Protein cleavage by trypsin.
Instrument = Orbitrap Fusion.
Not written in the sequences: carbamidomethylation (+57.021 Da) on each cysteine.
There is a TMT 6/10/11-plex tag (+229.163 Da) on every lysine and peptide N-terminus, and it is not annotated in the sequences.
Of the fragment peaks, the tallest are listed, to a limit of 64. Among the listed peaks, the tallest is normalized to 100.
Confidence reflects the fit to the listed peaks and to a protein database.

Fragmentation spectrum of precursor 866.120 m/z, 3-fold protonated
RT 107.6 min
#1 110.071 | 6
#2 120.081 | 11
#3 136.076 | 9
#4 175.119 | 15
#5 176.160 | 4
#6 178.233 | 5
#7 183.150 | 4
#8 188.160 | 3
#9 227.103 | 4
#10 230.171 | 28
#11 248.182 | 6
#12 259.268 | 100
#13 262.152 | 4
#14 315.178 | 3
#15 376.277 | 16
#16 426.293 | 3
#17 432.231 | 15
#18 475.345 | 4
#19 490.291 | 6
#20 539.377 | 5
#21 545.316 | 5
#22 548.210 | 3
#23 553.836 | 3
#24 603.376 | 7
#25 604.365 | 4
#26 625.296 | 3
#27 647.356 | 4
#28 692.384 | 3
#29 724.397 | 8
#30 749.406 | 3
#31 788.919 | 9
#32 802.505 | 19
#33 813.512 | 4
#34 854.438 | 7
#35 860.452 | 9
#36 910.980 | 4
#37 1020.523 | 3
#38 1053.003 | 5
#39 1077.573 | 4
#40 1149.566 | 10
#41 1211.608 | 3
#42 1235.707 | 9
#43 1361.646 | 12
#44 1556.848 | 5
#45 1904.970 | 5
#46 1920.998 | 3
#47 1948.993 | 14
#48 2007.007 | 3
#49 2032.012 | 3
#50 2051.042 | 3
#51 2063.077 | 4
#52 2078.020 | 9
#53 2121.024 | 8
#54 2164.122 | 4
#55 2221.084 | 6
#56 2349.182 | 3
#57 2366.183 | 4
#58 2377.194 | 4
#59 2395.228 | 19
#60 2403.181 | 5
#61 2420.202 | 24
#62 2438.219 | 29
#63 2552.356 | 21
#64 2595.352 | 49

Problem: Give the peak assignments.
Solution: y1+ (175.119); y5+ (647.356); y8+ (1020.523); y9+ (1149.566); y11+ (1361.646); y14+ (1904.970); b2+ (432.231); b3+ (545.316); b4+ (692.384); b5+ (749.406); b6++ (553.836); b7+ (1235.707); b9++ (724.397); b10++ (788.919); b11++ (854.438); b12++ (910.980); b14+ (2063.077); y5-H2O++ (315.178); precursor-NH3+++ (860.452); imm(F) (120.081); tag ion (230.171)

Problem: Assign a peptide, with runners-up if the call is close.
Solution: SDIFGKEPDEMLELIMDR
Chance of being right: 0.99
Next best: -

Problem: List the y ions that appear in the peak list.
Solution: y1, y5, y8, y9, y11 and y14.